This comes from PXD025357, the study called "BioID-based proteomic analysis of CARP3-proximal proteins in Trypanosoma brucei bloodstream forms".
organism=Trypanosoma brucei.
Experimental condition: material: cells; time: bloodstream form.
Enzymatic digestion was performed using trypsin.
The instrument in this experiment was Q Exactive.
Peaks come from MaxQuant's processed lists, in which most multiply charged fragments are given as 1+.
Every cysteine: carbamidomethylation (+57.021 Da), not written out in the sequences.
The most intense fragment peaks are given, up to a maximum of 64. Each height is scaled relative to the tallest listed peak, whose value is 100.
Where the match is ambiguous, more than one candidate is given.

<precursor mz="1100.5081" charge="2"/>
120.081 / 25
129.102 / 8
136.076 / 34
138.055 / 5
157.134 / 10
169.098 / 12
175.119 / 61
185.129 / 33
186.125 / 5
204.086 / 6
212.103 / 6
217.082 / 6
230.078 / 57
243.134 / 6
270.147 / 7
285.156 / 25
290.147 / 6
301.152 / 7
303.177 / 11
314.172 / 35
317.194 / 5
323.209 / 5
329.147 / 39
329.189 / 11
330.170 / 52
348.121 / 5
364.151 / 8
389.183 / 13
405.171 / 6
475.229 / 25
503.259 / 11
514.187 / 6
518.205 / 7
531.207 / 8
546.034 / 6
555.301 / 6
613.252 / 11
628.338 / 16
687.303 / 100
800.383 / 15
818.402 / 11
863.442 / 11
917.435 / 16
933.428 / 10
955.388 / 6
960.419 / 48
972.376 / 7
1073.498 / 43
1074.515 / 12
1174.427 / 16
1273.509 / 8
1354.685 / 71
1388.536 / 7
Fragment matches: 157.134 int. AL-CO, 169.098 int. PA, 175.119 y1, 185.129 int. AL, 217.082 int. DT, 230.078 b2, 270.147 int. TPA, 290.147 y2, 301.152 a3, 329.147 b3, 475.229 y4, 514.187 b5-NH3, 531.207 b5, 555.301 int. PALLC, 613.252 b6-NH3, 687.303 y6, 800.383 y7, 960.419 y8, 1073.498 y9, 1354.685 y12
Likeliest peptide: DNVSDVDTPALLCLPDNADR (very strong, 99%)
Molecular formula: C90H146N26O36S; Mass error: -4.4 ppm; Explained intensity: 58%; Cleavages seen: 11 of 19; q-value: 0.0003; From protein: Cytoplasmic dynein 2 heavy chain 1 (Tb11.02.0030, Q386R7); Protein positions: 3985-4004; Taxon: Trypanosoma brucei; Residues whose order the peaks leave open: D1-N2, S4-D5, V6-T8, P9-L11, P15-D16, N17-A18